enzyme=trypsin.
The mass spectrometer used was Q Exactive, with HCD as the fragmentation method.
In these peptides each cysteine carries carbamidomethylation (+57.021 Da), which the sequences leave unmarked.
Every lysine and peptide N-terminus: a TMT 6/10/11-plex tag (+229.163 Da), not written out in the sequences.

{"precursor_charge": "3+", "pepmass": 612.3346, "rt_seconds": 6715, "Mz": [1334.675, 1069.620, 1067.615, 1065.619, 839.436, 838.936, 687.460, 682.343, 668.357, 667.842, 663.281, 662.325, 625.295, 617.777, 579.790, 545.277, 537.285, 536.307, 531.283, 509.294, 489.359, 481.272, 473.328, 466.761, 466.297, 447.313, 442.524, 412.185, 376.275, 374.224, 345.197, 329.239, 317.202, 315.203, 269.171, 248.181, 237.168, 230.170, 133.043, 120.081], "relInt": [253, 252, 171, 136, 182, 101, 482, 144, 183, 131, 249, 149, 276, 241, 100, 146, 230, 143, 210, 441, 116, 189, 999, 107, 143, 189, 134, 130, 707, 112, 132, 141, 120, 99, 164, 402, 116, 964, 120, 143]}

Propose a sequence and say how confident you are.
1. DRPSFQECLPK - 0.99

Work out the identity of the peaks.
| m/z | ion |
|---|---|
| 120.081 | imm F |
| 133.043 | imm C(cam) |
| 230.170 | cleaved tag |
| 237.168 | y2 2+ |
| 317.202 | a1 |
| 345.197 | b1 |
| 376.275 | y1 |
| 473.328 | y2 |
| 545.277 | b7 2+ |
| 625.295 | b8 2+ |
| 668.357 | b4-NH3 |